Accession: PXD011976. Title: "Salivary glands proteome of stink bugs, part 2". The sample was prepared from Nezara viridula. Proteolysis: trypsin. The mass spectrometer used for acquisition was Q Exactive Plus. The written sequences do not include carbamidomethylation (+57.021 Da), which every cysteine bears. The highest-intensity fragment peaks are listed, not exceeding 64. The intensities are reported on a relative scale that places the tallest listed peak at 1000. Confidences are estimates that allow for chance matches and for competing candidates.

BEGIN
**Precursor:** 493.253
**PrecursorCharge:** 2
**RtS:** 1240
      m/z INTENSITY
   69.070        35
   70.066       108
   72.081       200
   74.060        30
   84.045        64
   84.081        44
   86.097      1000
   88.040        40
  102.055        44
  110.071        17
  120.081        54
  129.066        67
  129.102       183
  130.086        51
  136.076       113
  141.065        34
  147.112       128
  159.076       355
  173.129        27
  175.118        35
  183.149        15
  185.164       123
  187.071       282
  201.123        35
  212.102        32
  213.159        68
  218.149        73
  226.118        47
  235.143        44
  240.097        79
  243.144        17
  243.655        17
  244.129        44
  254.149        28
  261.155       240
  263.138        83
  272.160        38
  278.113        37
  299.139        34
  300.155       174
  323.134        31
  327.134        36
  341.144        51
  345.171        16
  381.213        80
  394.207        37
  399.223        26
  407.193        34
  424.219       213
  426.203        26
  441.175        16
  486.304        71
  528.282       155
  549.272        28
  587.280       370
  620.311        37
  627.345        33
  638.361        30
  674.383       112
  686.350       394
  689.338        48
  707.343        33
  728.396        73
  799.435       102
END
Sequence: DAIVYYNK
Match confidence: near certain, 99%
Elemental formula: C46H68N10O14
Theoretical neutral mass: 984.4916 Da
Matched intensity: 75%
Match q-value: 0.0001
From protein: Sidoreflexin (NEZAVI_LOCUS6327, A0A9P0MDY7)
Location: 304-311
Taxon: Nezara viridula
Precursor neutral mass: 984.491 Da
Residues whose order the peaks leave open: D1-A2
Marked peaks:
86.097: imm L/I
686.350: y5
587.280: y4
159.076: a2
187.071: b2
261.155: y2
424.219: y3
72.081: imm V
129.102: y1-H2O
300.155: b3
147.112: y1
185.164: IV-CO internal
136.076: imm Y
799.435: y6
263.138: VY internal
381.213: b4-H2O
213.159: IV internal
130.086: y1-NH3
235.143: VY-CO internal
84.081: imm K-NH3
244.129: y2-NH3
88.040: a1
272.160: a3
278.113: YN internal
327.134: YY internal
299.139: YY-CO internal
407.193: y3-NH3
707.343: b6-H2O
399.223: b4
426.203: VYY internal
243.144: y2-H2O
441.175: YYN internal